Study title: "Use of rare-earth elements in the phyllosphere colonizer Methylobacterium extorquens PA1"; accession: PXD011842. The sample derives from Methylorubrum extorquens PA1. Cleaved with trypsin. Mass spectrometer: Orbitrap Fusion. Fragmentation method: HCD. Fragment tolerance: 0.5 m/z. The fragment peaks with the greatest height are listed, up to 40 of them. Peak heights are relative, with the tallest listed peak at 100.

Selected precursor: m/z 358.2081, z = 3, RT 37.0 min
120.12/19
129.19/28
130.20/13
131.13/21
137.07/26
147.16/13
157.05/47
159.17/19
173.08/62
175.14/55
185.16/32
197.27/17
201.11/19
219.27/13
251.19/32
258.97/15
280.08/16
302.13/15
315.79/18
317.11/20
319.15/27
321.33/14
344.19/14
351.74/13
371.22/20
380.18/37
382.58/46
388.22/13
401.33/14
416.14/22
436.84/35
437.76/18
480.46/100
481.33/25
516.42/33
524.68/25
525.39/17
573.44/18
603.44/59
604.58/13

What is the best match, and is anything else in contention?
LSIEEIGRR
Reliability: near certain

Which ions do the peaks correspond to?
| m/z | ion |
|---|---|
| 157.05 | y1-H2O |
| 173.08 | a2 |
| 175.14 | y1 |
| 201.11 | b2 |
| 251.19 | y4^2 |
| 315.79 | y5^2 |
| 371.22 | y3-NH3 or y6-H2O^2 |
| 380.18 | y6^2 |
| 388.22 | y3 |
| 436.84 | y7^2 |
| 480.46 | y8^2 |

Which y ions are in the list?
y1, y3, y4, y5, y6, y7 and y8.

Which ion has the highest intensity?
The peak at m/z 480.46 belongs to y8^2, i.e. the last 8 residues (SIEEIGRR), charge 2+.